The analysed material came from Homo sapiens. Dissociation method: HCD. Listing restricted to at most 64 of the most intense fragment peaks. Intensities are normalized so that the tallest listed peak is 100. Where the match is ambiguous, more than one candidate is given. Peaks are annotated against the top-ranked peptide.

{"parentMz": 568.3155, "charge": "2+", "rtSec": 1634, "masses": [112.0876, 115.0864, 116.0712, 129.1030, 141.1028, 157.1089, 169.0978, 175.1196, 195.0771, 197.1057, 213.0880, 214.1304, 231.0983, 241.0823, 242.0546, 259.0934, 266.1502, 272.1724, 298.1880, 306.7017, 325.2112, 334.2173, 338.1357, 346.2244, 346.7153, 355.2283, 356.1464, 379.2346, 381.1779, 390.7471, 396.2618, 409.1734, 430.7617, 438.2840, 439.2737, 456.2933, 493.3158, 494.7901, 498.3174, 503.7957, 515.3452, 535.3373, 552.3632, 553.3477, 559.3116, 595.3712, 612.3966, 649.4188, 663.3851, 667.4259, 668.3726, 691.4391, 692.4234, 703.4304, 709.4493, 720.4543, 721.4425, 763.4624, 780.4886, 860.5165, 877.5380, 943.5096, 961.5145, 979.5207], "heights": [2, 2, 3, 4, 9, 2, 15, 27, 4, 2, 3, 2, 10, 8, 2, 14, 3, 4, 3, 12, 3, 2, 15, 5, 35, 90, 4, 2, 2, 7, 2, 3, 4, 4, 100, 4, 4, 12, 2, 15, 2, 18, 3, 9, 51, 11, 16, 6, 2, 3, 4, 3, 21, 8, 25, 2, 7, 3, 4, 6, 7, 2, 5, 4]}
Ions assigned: 175.1196 [y1 +R], 515.3452 [y4 +ALR], 612.3966 [y5 +P], 306.7017 [y5²⁺], 709.4493 [y6 +P], 355.2283 [y6²⁺], 780.4886 [y7 +A], 390.7471 [y7²⁺], 877.5380 [y8 +P], 439.2737 [y8²⁺], 503.7957 [y9²⁺ +E], 259.0934 [b2 +EE], 356.1464 [b3 +P], 961.5145 [b9], 157.1089 [y1-H2O], 498.3174 [y4-NH3], 595.3712 [y5-NH3], 298.1880 [y5-NH3²⁺], 692.4234 [y6-NH3], 346.7153 [y6-NH3²⁺], 763.4624 [y7-NH3], 860.5165 [y8-NH3], 430.7617 [y8-NH3²⁺], 494.7901 [y9-H2O²⁺], 241.0823 [b2-H2O], 338.1357 [b3-H2O], 409.1734 [b4-H2O], 943.5096 [b9-H2O], 231.0983 [a2], 559.3116 [prec-H2O²⁺], 141.1028 [int PA-CO], 169.0978 [int PA], 266.1502 [int PAP], 379.2346 [int PPAL], 438.2840 [int PALR], 535.3373 [int PPALR], 112.0876 [immonium R-NH3]
Candidates, best first:
- EEPAPPALRR	99%
Elemental formula: C49H82N16O15; Calculated monoisotopic mass: 1134.6146 Da; Precursor error: +1.7 ppm; Intensity explained: 85%; Taxon: Homo sapiens; Neutral mass: 1134.616 Da